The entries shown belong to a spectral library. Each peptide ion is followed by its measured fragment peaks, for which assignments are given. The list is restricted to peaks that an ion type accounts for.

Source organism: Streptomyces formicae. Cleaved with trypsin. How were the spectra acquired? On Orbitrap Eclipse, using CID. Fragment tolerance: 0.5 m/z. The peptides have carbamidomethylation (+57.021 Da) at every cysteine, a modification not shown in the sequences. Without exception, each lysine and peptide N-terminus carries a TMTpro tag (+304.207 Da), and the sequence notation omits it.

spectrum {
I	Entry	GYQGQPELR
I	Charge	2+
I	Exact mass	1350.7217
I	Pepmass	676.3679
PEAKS
* 288.18:425 <y2>
* 362.21:74 <b1>
* 497.30:250 <a2>
* 514.29:266 <y4>
* 525.29:141 <b2>
* 653.42:211 <b3>
* 667.33:236 <p-H2O++>
* 699.37:147 <y6>
* 810.44:99 <y7-NH3 or a5>
* 827.38:103 <y7>
* 838.41:950 <b5>
* 990.47:127 <y8>
* 1036.54:54 <a7>
* 1047.52:105 <b7-NH3>
* 1064.55:999 <b7>
* 1065.56:103 <b7 13C>
* 1177.62:254 <b8>
* 1178.47:57 <b8 13C>
}
Match confidence: 0.99